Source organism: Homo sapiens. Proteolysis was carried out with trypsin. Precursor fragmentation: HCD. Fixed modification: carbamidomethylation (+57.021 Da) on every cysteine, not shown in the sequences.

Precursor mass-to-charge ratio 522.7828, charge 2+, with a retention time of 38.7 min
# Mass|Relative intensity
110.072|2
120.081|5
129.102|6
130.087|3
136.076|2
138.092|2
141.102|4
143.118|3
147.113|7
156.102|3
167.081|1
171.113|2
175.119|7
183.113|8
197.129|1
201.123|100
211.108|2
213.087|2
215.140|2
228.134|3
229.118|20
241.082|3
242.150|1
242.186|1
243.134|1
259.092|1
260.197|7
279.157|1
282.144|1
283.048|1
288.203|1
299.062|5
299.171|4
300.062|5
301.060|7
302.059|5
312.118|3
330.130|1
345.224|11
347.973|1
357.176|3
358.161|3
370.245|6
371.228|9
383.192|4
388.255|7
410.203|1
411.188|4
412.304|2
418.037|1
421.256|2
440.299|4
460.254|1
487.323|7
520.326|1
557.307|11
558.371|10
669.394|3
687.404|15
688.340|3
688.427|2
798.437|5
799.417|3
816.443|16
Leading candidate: DLEEAVQLK (99%)
Mods: none
Formula: C45H77N11O17
Mass error: +1.1 ppm
Intensity explained: 66%
Bonds covered: 6 of 8
Order taken from the database: D1-L2, E4-A5
Fragment matches: {"129.102": "y1-H2O+", "130.087": "y1-NH3+", "143.118": "int AV-CO", "147.113": "y1+", "171.113": "int AV", "201.123": "a2+", "211.108": "b2-H2O+", "215.140": "int LE-CO", "228.134": "int VQ", "229.118": "b2+", "241.082": "int EE-H2O", "242.150": "int QL", "242.186": "y2-H2O+", "243.134": "int LE", "259.092": "int EE", "260.197": "y2+", "299.171": "int AVQ", "312.118": "int EEA-H2O", "330.130": "int EEA", "358.161": "b3+", "370.245": "y3-H2O+", "371.228": "y3-NH3+", "388.255": "y3+", "487.323": "y4+", "669.394": "y6-H2O+", "687.404": "y6+", "798.437": "y7-H2O+", "799.417": "y7-NH3+", "816.443": "y7+"}